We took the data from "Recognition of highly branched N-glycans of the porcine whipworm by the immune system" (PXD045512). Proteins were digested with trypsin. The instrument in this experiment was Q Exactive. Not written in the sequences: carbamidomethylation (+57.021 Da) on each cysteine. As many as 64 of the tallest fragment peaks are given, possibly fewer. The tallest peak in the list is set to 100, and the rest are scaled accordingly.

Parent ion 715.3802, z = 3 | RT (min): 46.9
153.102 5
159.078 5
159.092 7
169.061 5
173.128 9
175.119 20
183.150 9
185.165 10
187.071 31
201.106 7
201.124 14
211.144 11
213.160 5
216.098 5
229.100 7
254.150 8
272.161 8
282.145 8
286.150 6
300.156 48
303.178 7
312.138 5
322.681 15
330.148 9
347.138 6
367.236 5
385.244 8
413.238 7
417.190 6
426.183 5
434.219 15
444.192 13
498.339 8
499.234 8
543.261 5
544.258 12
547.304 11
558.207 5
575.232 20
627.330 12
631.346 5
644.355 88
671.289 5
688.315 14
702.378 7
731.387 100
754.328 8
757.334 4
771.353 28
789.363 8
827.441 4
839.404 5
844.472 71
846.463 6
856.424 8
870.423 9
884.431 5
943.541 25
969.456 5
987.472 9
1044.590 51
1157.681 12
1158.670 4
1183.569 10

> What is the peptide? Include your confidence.
  EGLLPMTNMLTVLSPLMQR - firm

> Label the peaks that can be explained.
159.078 = a2+, 169.061 = b2-H2O+, 173.128 = internal TV-CO, 175.119 = y1+, 183.150 = internal LP-CO, 185.165 = internal VL-CO, 187.071 = b2+, 201.106 = internal PM-CO, 201.124 = internal TV, 211.144 = internal LP, 213.160 = internal VL, 216.098 = internal TN, 229.100 = internal PM, 272.161 = a3+, 282.145 = b3-H2O+, 286.150 = y2-NH3+, 300.156 = b3+, 303.178 = y2+, 312.138 = internal PMT-H2O, 322.681 = y5++, 330.148 = internal PMT, 347.138 = internal MTN, 385.244 = a4+, 413.238 = b4+, 417.190 = y3-NH3+, 434.219 = y3+, 444.192 = internal PMTN, 547.304 = y4+, 575.232 = internal PMTNM, 627.330 = y5-NH3+, 644.355 = y5+, 688.315 = internal PMTNML, 731.387 = y6+, 827.441 = y7-NH3+, 839.404 = b8-NH3+, 844.472 = y7+, 856.424 = b8+, 943.541 = y8+, 969.456 = b9-H2O+, 987.472 = b9+, 1044.590 = y9+, 1157.681 = y10+

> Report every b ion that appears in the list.
b2, b3, b4, b8 and b9.